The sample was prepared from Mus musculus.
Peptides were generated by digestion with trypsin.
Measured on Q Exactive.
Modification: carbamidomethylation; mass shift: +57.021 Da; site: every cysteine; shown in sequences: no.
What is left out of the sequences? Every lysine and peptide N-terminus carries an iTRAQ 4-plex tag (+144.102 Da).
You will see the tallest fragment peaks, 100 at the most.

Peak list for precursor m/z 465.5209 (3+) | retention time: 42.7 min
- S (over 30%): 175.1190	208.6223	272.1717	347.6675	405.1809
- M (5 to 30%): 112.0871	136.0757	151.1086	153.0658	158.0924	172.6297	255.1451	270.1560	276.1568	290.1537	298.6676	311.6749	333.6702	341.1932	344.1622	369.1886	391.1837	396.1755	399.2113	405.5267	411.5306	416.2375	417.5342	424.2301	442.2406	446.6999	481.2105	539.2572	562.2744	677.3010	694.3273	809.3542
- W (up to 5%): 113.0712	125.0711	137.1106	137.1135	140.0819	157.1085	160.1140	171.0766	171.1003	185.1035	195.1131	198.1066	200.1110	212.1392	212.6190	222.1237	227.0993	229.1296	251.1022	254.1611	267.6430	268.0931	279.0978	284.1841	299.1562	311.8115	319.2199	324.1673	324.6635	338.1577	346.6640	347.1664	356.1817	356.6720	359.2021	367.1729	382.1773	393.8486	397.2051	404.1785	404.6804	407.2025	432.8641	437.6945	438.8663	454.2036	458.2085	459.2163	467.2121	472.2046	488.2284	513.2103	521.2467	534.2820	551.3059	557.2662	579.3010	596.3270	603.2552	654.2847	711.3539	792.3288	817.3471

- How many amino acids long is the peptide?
  9 residues in total.

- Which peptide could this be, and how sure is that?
    RDYDDM[Oxidation]S[Phospho]PR [very strong, 99%]

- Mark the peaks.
  175.12 (y1+), 272.17 (y2+), 151.11 (b1++), 416.24 (b2+), 208.62 (b2++), 579.30 (b3+), 290.15 (b3++), 694.33 (b4+), 347.67 (b4++), 809.35 (b5+), 405.18 (b5++), 157.11 (y1-H2O+), 158.09 (y1-NH3+), 254.16 (y2-H2O+), 255.15 (y2-NH3+), 341.19 (y3-H3PO4+), 171.10 (y3-H3PO4++), 488.23 (y4-H3PO4+), 603.26 (y5-H3PO4+), 399.21 (b2-NH3+), 200.11 (b2-NH3++), 562.27 (b3-NH3+), 677.30 (b4-NH3+), 792.33 (b5-NH3+), 396.18 (b5-H2O++), 513.21 (b7-H3PO4++), 551.31 (a3+), 432.86 (p-H3PO4+++), 251.10 (int. DY-CO), 279.10 (int. DY), 112.09 (imm(R-NH3)), 136.08 (imm(Y))

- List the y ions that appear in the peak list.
  y1 and y2.